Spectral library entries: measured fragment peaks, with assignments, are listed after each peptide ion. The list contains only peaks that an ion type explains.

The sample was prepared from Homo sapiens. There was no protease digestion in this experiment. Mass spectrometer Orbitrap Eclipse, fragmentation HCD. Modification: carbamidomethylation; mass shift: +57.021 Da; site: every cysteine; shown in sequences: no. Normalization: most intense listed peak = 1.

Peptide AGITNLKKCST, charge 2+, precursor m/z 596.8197
129.0653 0.15 b2
189.0861 0.16 y2-H2O
215.1395 0.22 internal-IT
216.0961 0.56 internal-TN
242.1473 0.26 b3
248.0689 0.16 internal-CS
257.1938 0.18 internal-KK
272.1597 0.19 internal-GIT
289.1293 0.14 internal-KC
325.1814 0.17 b4-H2O
329.1795 0.27 internal-ITN
343.1949 0.35 b4
367.1316 0.23 y3
417.2156 0.14 y7-NH3^2
425.7281 0.18 y7^2
440.2209 0.17 b5-NH3
457.2481 0.15 b5
476.2512 1.00 y8^2
493.7771 0.26 b9^2
495.2207 0.69 y4
504.2586 0.19 internal-KKCS
532.7881 0.28 y9^2
537.2858 0.33 b10^2
561.2990 0.44 y10^2
570.3320 0.22 b6
587.8153 0.54 prec-H2O^2
623.3158 0.75 y5
736.4025 0.39 y6
832.4316 0.25 y7-H2O
833.4243 0.21 y7-NH3
850.4392 0.69 y7
934.4785 0.17 y8-NH3
951.4908 0.96 y8
Confidence: 0.99

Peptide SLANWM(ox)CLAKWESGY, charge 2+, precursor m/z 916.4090
136.0741 0.35 imm Y
159.0903 0.59 imm W
173.1272 1.00 a2
182.0799 0.58 y1
186.0878 0.08 internal-AN
200.1385 0.16 internal-AK
201.1221 0.65 b2
239.1017 0.28 y2
246.1245 0.12 internal-CL-CO
272.1606 0.26 b3
274.1202 0.09 internal-CL
301.1288 0.08 internal-NW
308.0724 0.09 internal-M(ox)C
316.1281 0.19 internal-WE
326.1339 0.25 y3
334.1205 0.10 internal-WM(ox)
345.1588 0.18 internal-CLA
386.2102 0.13 b4
421.1574 0.16 internal-M(ox)CL
555.2549 0.11 b5-NH3
572.2787 0.16 b5
702.3038 0.13 b6-NH3
753.8353 0.08 b12^2
769.3528 0.50 y6
788.3609 0.11 b13-H2O^2
840.3891 0.30 y7
884.4028 0.09 prec-CH4SO^2
907.9045 0.11 prec-NH3^2
953.4823 0.14 y8
975.4177 0.09 b8-NH3
1046.4476 0.13 b9-NH3
1113.5034 0.31 y9
1196.5328 0.11 y10-CH4SO
1260.5315 0.26 y10
1377.6372 0.10 b11
1446.6383 0.12 y11
1506.6725 0.15 b12
Confidence: 0.99

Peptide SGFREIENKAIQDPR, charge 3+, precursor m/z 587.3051
120.0794 0.05 imm F
175.1183 0.12 y1
255.1461 0.03 y2-NH3
272.1708 1.00 y2
448.2275 0.03 b4
515.2525 0.04 y4
522.7607 0.04 b9-NH3^2
531.2794 0.04 b9^2
549.2756 0.03 a5
557.7880 0.08 b10-H2O^2
558.2817 0.11 b10-NH3^2
566.7882 0.11 b10^2
577.2729 0.04 b5
623.3289 0.05 b11^2
628.3409 0.06 y5
662.3556 0.03 a6
690.3492 0.05 b6
699.3749 0.11 y6
736.3556 0.04 b13-NH3^2
744.8731 0.31 b13^2
819.3918 0.13 b7
916.4239 0.02 b8-NH3
933.4389 0.10 b8
1061.5421 0.04 b9
1132.5591 0.03 b10
Confidence: 0.99

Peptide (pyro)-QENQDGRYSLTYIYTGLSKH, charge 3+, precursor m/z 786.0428
136.0738 1.00 imm Y
156.0746 0.43 y1
371.2056 0.22 y3
403.2107 0.19 y7^2
541.3025 0.29 y5
629.2773 0.27 b11-H2O^2
638.2796 0.19 b11^2
642.3572 0.42 y6
805.4194 0.58 y7
811.3362 0.17 b7
918.5126 0.28 y8
974.3969 0.15 b8
1061.4186 0.35 b9
1081.5503 0.23 y9
1146.5192 0.17 a10
1174.5149 0.25 b10
1257.5533 0.47 b11-H2O
1275.5540 0.49 b11
1438.6249 0.42 b12
Confidence: 0.99

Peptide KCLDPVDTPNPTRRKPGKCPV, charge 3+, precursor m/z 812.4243
133.0420 0.07 imm C(cam)
212.1030 0.03 internal-PN
215.1381 0.07 y2
272.1057 0.10 b2-NH3
289.1327 0.06 b2
312.1541 0.09 internal-DPV
375.1658 0.06 y3
389.1481 0.10 internal-CLD
517.2413 0.13 b4
657.3464 0.05 y6
795.9285 0.07 y14-NH3^2
804.4426 0.68 y14^2
828.3900 0.09 b7
861.9548 0.06 y15^2
938.4844 0.08 b16^2
951.5114 0.10 y17-NH3^2
960.0176 1.00 y17^2
1017.5321 0.09 y18^2
1074.0604 0.14 y19^2
1154.0800 0.20 y20^2
Confidence: 0.99

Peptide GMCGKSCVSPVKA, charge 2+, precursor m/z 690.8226
133.0413 0.50 imm C(cam)
161.0723 0.27 a2
201.1235 0.20 y2-NH3
218.1480 1.00 y2
325.2235 0.19 internal-PVK
346.1525 0.27 internal-CGK
349.0963 0.18 b3
414.2716 0.43 y4
501.2979 0.23 y5
596.7949 0.41 y11^2
621.2492 0.18 b6
646.3064 0.15 b12^2
681.8241 0.16 prec-H2O^2
682.3050 0.19 prec-NH3^2
847.4326 0.45 y8
880.3450 0.24 b8
949.3847 0.23 b9-H2O
967.3802 0.58 b9
1032.5343 0.44 y10
1163.4877 0.71 b11
1192.5872 0.28 y11
Confidence: 0.99